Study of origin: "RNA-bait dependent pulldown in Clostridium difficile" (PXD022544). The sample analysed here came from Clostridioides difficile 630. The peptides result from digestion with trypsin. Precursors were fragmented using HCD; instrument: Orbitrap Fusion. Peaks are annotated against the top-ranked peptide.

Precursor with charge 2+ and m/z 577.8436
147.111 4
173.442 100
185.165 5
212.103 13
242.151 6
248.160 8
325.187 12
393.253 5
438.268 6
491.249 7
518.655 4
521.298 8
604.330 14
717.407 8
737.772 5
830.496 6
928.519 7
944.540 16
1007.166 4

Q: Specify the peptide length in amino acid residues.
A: 10 residues long.

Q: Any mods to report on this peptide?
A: Negative.

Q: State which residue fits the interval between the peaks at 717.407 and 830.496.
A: The interval measures 113.089 and matches leucine or isoleucine (L/I), residue mass 113.084.

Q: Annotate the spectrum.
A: y1 +K (147.111); y2 +T (248.160); y4 +NE (491.249); y5 +L (604.330); y6 +I (717.407); y7 +L (830.496); y8 +N (944.540); y9^2 +P (521.298); b3 +LPN (325.187); b4 +L (438.268)

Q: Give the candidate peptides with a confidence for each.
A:
1. LPNLILNETK, 99%

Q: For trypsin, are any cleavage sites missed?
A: None present.

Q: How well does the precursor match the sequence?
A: The computed m/z is 577.8426; the error is therefore +1.7 ppm.

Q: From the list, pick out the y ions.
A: y1, y2, y4, y5, y6, y7, y8 and y9.

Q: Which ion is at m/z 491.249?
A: Ion: y4. m/z: 491.249. Corresponds to the last 4 residues (NETK), charge 1+.